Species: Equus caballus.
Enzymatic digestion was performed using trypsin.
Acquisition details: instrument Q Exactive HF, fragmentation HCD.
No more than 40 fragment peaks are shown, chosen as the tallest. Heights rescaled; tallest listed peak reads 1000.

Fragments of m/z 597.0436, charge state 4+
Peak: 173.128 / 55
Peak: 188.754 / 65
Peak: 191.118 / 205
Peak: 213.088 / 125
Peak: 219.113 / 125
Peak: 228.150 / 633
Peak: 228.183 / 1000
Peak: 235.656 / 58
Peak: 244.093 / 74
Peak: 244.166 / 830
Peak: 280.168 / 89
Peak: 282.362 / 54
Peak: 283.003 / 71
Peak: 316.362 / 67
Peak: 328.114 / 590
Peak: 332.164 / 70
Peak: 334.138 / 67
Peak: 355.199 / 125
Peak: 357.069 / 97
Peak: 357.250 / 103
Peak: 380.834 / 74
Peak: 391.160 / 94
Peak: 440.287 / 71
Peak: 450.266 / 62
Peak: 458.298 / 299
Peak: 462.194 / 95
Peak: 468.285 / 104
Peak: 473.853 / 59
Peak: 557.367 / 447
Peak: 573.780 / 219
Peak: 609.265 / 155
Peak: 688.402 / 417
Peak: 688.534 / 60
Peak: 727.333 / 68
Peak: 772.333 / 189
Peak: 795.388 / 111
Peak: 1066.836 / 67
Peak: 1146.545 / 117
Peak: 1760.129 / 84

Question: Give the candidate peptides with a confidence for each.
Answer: AFQDFYPTVGLPDDMMVTLPK, 99%

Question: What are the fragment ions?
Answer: 244.166: y2+; 328.114: int PDD; 557.367: y5+; 688.402: y6+; 458.298: y4+; 573.780: y10++; 191.118: a2+; 772.333: b6+; 609.265: b5+; 355.199: int PTVG; 213.088: int PD; 219.113: b2+; 1146.545: y10+; 468.285: int PTVGL; 357.250: y3+; 462.194: b4+; 391.160: int FQD; 244.093: int QD; 440.287: y4-H2O+; 332.164: int MVT

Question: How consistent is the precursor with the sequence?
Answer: Computed m/z 597.0431, giving +0.9 ppm error.